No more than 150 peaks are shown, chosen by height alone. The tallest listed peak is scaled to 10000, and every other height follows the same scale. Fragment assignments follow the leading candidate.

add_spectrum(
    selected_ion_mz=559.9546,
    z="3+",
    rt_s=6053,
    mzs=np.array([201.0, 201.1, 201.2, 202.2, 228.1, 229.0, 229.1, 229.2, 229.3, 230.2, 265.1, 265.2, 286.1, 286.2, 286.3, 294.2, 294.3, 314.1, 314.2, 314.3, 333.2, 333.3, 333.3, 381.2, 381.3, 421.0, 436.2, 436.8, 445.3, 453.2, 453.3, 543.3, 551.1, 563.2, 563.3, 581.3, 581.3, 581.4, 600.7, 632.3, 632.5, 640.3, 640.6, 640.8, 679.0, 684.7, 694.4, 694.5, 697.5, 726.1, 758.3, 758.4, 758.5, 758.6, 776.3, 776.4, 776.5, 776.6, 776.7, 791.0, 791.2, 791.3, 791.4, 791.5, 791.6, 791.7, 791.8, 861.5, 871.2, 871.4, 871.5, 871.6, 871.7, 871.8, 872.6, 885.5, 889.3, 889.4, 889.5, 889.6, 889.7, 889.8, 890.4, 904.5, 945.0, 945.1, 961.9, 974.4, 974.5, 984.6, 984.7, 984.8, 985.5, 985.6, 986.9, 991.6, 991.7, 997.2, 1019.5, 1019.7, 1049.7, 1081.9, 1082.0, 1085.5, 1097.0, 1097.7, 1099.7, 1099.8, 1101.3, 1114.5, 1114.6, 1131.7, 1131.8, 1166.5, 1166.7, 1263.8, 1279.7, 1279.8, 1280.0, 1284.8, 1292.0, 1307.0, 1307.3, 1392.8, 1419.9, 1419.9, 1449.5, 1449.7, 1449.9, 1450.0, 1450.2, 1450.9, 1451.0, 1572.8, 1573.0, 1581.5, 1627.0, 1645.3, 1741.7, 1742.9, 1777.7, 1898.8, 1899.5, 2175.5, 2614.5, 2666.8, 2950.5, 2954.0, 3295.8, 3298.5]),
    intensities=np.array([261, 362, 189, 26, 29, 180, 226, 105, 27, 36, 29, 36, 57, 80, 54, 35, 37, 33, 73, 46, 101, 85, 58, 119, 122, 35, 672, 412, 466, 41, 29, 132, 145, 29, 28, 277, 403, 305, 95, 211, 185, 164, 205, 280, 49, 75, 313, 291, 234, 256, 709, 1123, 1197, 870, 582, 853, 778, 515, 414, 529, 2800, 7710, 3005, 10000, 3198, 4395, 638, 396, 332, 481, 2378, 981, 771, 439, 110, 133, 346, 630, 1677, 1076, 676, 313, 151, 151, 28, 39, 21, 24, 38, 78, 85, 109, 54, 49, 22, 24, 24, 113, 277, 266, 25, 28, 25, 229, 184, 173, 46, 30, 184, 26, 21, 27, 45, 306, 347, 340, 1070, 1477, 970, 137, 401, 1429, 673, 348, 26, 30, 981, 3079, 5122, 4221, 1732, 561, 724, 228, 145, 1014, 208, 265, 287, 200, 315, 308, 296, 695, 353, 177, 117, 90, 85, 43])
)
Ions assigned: 1166.7 y9, 1279.8 y10 +L, 1392.8 y11 +L, 1449.9 y12 +G, 229.1 b2 +DL
Best hit: DLGLLDFTYEINHK [doubtful]
Precursor neutral mass: 1676.842 Da

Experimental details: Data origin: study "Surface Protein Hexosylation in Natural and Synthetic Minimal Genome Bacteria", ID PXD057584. Species listed for the study: Mycoplasmoides genitalium G37 and Mycoplasma mycoides subsp. capri str. GM12. Sample details: strain: JCVI-Syn3A; material: membrane-enriched cell fraction; genotype: synthetic minimal genome; medium: SP4 medium with 3 mg/mL maltose; time: stationary phase; extract: trypsin/Lys-C digest, C18 cleanup. The enzyme used for digestion was trypsin. Instrument: LTQ Orbitrap Velos Pro. The fragment scans are low resolution (about ±0.5 m/z).